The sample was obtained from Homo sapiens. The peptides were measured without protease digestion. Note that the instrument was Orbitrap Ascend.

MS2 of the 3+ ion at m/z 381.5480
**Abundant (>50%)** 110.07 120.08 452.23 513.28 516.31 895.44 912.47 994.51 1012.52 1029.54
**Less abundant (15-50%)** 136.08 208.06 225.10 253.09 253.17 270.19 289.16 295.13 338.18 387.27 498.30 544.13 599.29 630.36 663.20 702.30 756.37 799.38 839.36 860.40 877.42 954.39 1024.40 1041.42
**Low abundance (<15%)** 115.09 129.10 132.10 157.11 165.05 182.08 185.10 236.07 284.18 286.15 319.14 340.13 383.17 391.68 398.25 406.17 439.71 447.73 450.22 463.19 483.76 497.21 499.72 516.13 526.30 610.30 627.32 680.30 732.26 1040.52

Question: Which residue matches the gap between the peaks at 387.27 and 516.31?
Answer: Gap of 129.04 observed, consistent with residue mass 129.04 for glutamate (E).

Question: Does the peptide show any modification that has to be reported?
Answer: Nope.

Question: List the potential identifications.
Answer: IRQDNERVL (prob. 99%)

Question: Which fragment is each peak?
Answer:
132.10,y1
253.17,b2-17
270.19,b2
286.15,internal-ER
387.27,y3
398.25,b3
447.73,b7-18^2
498.30,y4-18
513.28,b4
516.31,y4
610.30,b5-17
627.32,b5
630.36,y5
756.37,b6
895.44,b7-17
912.47,b7
994.51,b8-17
1012.52,y8-17
1029.54,y8

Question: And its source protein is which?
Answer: Major vault protein (MVP, Q14764), residues 36 to 44.

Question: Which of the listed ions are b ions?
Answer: b2, b3, b4, b5, b6 and b7.